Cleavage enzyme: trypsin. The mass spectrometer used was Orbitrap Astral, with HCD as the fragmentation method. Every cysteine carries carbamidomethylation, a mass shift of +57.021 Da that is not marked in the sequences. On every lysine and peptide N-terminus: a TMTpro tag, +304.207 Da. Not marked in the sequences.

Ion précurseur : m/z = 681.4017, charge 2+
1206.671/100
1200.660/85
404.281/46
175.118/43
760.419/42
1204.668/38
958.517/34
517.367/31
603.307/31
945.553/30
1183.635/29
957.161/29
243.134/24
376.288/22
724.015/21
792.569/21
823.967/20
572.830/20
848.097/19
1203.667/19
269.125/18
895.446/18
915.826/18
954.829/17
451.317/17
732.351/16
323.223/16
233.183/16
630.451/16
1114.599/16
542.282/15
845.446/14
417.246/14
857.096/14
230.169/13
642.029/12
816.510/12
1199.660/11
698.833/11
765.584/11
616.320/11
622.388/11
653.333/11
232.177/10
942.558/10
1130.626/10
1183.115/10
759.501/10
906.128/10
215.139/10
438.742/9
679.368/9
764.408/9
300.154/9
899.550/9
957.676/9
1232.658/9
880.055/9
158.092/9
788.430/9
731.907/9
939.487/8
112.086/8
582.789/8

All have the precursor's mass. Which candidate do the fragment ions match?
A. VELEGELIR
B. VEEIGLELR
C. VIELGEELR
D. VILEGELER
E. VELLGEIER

Answer D: VILEGELER. b and y ions with a match: 3 for A, 5 for B, 10 for C, 12 for D and 8 for E.

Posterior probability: 99%
Interpreted peaks: 404.281 -> b1 | 175.118 -> y1 | 958.517 -> y8 | 517.367 -> b2 | 603.307 -> y5 | 945.553 -> b6 | 376.288 -> a1 | 732.351 -> y6 | 630.451 -> b3 | 845.446 -> y7 | 417.246 -> y3 | 816.510 -> b5 | 759.501 -> b4 | 300.154 -> int(LEG) | 158.092 -> y1-NH3 | 112.086 -> immonium R-NH3